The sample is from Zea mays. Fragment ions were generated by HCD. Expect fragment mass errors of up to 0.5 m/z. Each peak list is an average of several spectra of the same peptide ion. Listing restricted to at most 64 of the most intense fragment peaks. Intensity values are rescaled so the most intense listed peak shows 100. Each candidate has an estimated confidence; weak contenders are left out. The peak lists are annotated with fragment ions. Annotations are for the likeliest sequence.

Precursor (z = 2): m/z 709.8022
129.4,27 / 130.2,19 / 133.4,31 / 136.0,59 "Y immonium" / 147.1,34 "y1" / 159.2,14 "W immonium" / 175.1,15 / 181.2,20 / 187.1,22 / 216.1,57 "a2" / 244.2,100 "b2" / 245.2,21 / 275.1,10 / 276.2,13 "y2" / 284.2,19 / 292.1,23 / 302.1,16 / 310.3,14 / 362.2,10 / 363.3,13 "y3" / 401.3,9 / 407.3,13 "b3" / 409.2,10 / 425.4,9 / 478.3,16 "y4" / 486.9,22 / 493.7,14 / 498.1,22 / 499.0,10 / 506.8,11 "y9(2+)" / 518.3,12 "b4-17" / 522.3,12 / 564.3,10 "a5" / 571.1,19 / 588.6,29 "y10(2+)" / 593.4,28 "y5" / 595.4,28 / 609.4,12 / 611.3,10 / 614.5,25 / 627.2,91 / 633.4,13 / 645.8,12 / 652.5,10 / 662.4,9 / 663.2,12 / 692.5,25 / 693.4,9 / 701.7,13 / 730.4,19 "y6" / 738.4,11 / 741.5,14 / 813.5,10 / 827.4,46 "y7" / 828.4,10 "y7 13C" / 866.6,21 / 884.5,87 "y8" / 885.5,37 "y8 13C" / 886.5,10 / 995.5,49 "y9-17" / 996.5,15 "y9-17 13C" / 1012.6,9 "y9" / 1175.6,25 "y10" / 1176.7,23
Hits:
  GWYQGPHDDSEK: 99%
Elemental formula: C62H83N17O22
Bond coverage: 10 of 11
Order taken from the database: G1-W2